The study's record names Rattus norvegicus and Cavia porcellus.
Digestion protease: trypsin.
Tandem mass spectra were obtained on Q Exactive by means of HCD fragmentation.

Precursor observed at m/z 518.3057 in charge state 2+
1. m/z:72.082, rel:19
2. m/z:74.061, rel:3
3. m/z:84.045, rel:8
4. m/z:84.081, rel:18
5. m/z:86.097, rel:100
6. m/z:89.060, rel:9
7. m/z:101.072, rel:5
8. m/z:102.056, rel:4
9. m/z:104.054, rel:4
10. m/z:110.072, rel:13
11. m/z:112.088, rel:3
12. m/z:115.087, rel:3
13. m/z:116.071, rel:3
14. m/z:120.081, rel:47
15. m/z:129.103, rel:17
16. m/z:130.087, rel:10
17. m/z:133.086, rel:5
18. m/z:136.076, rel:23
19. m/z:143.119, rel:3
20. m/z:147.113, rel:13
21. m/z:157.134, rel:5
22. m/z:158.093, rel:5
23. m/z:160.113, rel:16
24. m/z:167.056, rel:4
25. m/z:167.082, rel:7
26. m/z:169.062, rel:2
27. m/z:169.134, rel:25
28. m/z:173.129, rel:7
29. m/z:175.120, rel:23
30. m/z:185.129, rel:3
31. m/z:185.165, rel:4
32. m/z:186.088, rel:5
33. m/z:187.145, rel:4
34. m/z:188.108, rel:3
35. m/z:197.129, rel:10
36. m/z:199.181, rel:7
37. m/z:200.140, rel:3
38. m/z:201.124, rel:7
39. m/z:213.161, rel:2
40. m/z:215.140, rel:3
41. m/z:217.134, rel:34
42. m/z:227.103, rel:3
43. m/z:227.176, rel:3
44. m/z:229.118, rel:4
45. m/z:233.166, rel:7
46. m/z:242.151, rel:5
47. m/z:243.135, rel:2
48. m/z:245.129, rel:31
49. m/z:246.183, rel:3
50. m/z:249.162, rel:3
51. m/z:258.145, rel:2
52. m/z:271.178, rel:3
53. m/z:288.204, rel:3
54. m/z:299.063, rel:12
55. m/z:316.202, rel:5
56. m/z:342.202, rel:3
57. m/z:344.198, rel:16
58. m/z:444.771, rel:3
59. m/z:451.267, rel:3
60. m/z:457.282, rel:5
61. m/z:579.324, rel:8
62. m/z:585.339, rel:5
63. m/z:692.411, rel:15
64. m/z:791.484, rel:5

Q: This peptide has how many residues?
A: Number of residues: 8.

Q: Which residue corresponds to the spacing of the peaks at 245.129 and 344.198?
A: For a gap of 99.069, the match is valine (V), with residue mass 99.068.

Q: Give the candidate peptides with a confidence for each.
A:
* FPVIFREK [95%]

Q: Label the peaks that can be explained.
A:
- imm(V), 72.082
- imm(E-18), 84.045
- imm(K-17), 84.081
- imm(L/I), 86.097
- imm(E), 102.056
- imm(R-17), 112.088
- imm(F), 120.081
- y1-18, 129.103
- y1-17, 130.087
- y1, 147.113
- internal-PV-28, 169.134
- internal-VI-28, 185.165
- internal-PV, 197.129
- internal-VI, 213.161
- a2, 217.134
- b2, 245.129
- y2-18, 258.145
- a3, 316.202
- b3, 344.198
- y7^2, 444.771
- b4, 457.282
- y4, 579.324
- y5, 692.411
- y6, 791.484

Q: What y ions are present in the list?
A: y1, y4, y5, y6 and y7.

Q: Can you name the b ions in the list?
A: b2, b3 and b4.